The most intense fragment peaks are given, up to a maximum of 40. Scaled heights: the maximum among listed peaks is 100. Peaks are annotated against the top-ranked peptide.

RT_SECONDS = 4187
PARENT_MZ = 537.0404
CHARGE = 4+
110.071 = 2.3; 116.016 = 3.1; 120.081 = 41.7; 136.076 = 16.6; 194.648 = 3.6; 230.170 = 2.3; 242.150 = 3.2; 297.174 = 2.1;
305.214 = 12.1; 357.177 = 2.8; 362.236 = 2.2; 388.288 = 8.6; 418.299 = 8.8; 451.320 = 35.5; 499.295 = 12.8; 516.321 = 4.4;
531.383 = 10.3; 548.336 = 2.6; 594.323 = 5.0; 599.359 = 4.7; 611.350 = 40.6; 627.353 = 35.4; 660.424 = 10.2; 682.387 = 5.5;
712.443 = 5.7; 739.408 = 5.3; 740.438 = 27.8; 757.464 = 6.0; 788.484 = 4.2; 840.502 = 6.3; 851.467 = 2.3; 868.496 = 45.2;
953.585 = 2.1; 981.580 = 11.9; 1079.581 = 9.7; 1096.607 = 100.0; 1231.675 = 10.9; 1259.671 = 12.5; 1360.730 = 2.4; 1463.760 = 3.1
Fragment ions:
110.071  imm H
120.081  imm F
136.076  imm Y
242.150  QL internal
305.214  intact tag
357.177  QLD internal
362.236  b1
451.320  y1
499.295  b2
594.323  y2-NH3
599.359  a3
611.350  y2
627.353  b3
682.387  y3
712.443  a4
739.408  y4
740.438  b4
840.502  a5
851.467  b5-NH3
868.496  b5
953.585  a6
981.580  b6
1079.581  b7-NH3
1096.607  b7
1231.675  a8
1259.671  b8
1463.760  b10
Suggested sequence: [TMTpro]-GHQLQLDYFGAC[Carbamidomethyl]K[TMTpro] (prob. 0.99)
Modified residues: a TMTpro tag on the N-terminus, carbamidomethylation on C12 and a TMTpro tag on K13 | Molecular formula: C84[13C]14H151N21[15N]4O26S | Monoisotopic mass: 2144.1334 Da | Precursor error: -0.4 ppm | Bond coverage: 12 of 12 | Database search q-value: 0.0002 | Order not shown by the fragments: none

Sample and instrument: The sample analysed here came from Rattus norvegicus. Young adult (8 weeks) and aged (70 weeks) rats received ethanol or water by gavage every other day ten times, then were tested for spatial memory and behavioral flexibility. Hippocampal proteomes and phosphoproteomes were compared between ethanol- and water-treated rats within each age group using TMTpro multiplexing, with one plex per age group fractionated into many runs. The sample: material: hippocampus; time: young adult (8 weeks old at start); tmt mix: ethanol gavage and water gavage rats; fraction: 9. For digestion, trypsin was used. Which instrument? Q Exactive HF.